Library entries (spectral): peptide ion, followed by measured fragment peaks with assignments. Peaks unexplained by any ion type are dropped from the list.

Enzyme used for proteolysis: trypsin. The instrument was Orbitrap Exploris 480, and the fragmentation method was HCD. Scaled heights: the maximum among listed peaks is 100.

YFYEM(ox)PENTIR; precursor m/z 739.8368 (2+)
[102.056, 3] "immonium E"
[120.081, 28] "immonium F"
[136.076, 73] "immonium Y"
[175.120, 14] "y1"
[265.120, 7] "internal-YE-CO"
[277.088, 4] "internal-EM(ox)"
[283.146, 76] "a2"
[288.205, 4] "y2"
[293.115, 14] "internal-YE"
[311.141, 39] "b2"
[365.199, 5] "y6^2+"
[422.138, 5] "internal-YEM(ox)-H2O"
[438.720, 8] "y7^2+"
[440.154, 8] "internal-YEM(ox)"
[474.206, 7] "b3"
[503.297, 7] "y4"
[584.772, 4] "y9^2+"
[632.339, 5] "y5"
[707.842, 9] "precursor-CH4SO^2+"
[708.350, 10] "precursor-CH4SO^2+ M+1"
[712.369, 5] "y6-NH3"
[729.393, 100] "y6"
[812.428, 19] "y7-CH4SO"
[876.431, 28] "y7"
[941.479, 21] "y8-CH4SO"
[987.460, 5] "y8-H2O"
[1005.470, 22] "y8"
[1104.540, 32] "y9-CH4SO"
[1168.539, 29] "y9"
[1251.613, 3] "y10-CH4SO"
Confidence: very high

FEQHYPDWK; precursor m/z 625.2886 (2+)
[101.072, 16] "immonium Q"
[110.072, 17] "immonium H"
[120.081, 32] "immonium F"
[129.103, 34] "y1-H2O"
[130.087, 17] "y1-NH3"
[136.077, 4] "immonium Y"
[147.114, 32] "y1"
[159.093, 24] "immonium W"
[213.088, 4] "internal-PD"
[249.126, 22] "a2"
[266.126, 5] "internal-QH"
[277.120, 13] "b2"
[301.132, 9] "internal-HY"
[315.182, 5] "y2-H2O"
[316.167, 17] "y2-NH3"
[333.194, 100] "y2"
[376.154, 4] "internal-YPD"
[395.170, 4] "internal-EQH"
[399.167, 5] "internal-PDW"
[405.177, 9] "b3"
[423.204, 4] "y6^2+"
[429.192, 7] "internal-QHY"
[448.221, 5] "y3"
[478.229, 14] "y7-H2O^2+"
[478.723, 13] "y7-NH3^2+"
[487.235, 4] "y7^2+"
[513.212, 11] "internal-HYPD"
[514.244, 19] "a4"
[527.262, 6] "y4-H2O"
[542.238, 27] "b4"
[545.275, 57] "y4"
[551.751, 7] "y8^2+"
[616.782, 4] "precursor-NH3^2+"
[677.307, 24] "a5"
[690.326, 5] "y5-H2O"
[705.304, 48] "b5"
[708.338, 32] "y5"
[845.399, 21] "y6"
[917.385, 42] "b7"
[956.429, 13] "y7-NH3"
[973.469, 10] "y7"
[1103.476, 6] "b8"
Confidence: very high

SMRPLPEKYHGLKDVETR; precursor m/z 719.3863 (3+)
[110.072, 17] "immonium H"
[175.119, 18] "y1"
[276.168, 85] "y2"
[375.184, 35] "b3"
[459.260, 18] "y8^2+"
[504.279, 42] "y4"
[527.789, 70] "y9^2+"
[542.786, 24] "b9-H2O^2+"
[551.793, 14] "b9^2+"
[585.322, 26] "b5"
[609.323, 29] "y10^2+"
[619.307, 27] "y5"
[620.323, 83] "b10^2+"
[648.832, 21] "b11^2+"
[673.369, 15] "y11^2+"
[673.871, 16] "y11^2+ M+1"
[705.376, 41] "b12^2+"
[713.382, 28] "precursor-H2O^3+"
[713.712, 52] "precursor-NH3^3+"
[747.404, 34] "y6"
[769.422, 16] "b13^2+"
[769.925, 16] "b13^2+ M+1"
[786.419, 22] "y13^2+"
[793.405, 25] "b7-H2O"
[811.421, 37] "b7"
[817.934, 10] "b14-H2O^2+"
[818.441, 12] "b14-H2O^2+ M+1"
[826.937, 30] "b14^2+"
[860.490, 19] "y7"
[876.475, 7] "b15^2+"
[891.487, 33] "y15^2+"
[917.510, 100] "y8"
[939.511, 32] "b8"
[940.996, 62] "b16^2+"
[991.524, 10] "b17^2+"
[1054.570, 31] "y9"
[1074.584, 14] "a9"
[1102.575, 28] "b9"
[1217.639, 8] "y10"
[1239.648, 9] "b10"
Confidence: very high

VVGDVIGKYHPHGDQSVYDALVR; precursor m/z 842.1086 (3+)
[110.072, 8] "immonium H"
[171.150, 94] "a2"
[175.120, 12] "y1"
[199.145, 43] "b2"
[235.120, 10] "internal-HP"
[256.167, 8] "b3"
[272.126, 22] "internal-VGD"
[343.200, 10] "a4"
[371.194, 49] "b4"
[385.209, 10] "internal-GDVI"
[458.313, 34] "y4"
[470.264, 18] "b5"
[486.248, 11] "internal-GKYH"
[583.353, 7] "b6"
[680.342, 14] "y12^2+"
[719.862, 12] "y13-H2O^2+"
[728.866, 55] "y13^2+"
[736.408, 12] "y6"
[737.882, 7] "b14^2+"
[738.389, 7] "b14^2+ M+1"
[776.065, 36] "y21^3+"
[788.391, 8] "y14-H2O^2+"
[797.394, 9] "y14^2+"
[809.089, 24] "y22^3+"
[809.420, 48] "y22^3+ M+1"
[835.466, 6] "y7"
[836.433, 12] "precursor-NH3^3+"
[878.931, 16] "y15^2+"
[922.516, 11] "y8"
[942.983, 11] "y16^2+"
[943.476, 15] "y16^2+ M+1"
[971.488, 93] "y17^2+"
[1028.033, 70] "y18^2+"
[1050.564, 20] "y9"
[1068.588, 24] "b10"
[1077.576, 21] "y19^2+"
[1135.078, 11] "y20^2+"
[1155.078, 8] "y21-NH3^2+"
[1163.591, 100] "y21^2+"
[1213.119, 8] "y22^2+"
[1222.616, 31] "y11"
[1359.665, 7] "y12"
[1456.730, 39] "y13"
Confidence: very high